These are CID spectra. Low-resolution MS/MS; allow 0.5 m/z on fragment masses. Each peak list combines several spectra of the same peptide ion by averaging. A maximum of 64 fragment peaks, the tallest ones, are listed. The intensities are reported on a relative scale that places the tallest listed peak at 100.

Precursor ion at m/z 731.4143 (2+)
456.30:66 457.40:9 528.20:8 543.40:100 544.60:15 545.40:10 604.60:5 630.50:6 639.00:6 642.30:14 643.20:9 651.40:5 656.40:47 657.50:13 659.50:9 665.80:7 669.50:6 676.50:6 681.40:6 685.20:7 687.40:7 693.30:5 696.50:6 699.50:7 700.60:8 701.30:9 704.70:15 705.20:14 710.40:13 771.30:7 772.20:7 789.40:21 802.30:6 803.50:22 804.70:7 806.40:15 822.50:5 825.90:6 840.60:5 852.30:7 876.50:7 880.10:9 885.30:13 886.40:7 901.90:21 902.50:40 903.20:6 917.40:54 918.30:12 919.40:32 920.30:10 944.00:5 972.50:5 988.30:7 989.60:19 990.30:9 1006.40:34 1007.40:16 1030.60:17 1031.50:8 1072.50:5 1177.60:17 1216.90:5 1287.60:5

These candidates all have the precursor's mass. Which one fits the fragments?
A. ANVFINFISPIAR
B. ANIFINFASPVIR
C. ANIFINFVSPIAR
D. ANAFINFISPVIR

A; ANVFINFISPIAR. Matched fragment ions of the b and y series: 15 for A, 5 for B, 10 for C and 2 for D.

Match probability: 0.99
Ions assigned:
y4	456.30
y5	543.40
y6	656.40
y7	803.50
y8	917.40
y9	1030.60
y10	1177.60
y11^2	639.00
b6	659.50
b7	806.40
b8	919.40
b9	1006.40
b12	1287.60
b5-NH3	528.20
b6-NH3	642.30
b7-NH3	789.40
b8-NH3	902.50
b9-NH3	989.60
y4 isotope	457.40
y5 isotope	544.60
y6 isotope	657.50
y8 isotope	918.30
b8 isotope	920.30
b9 isotope	1007.40
y9 isotope	1031.50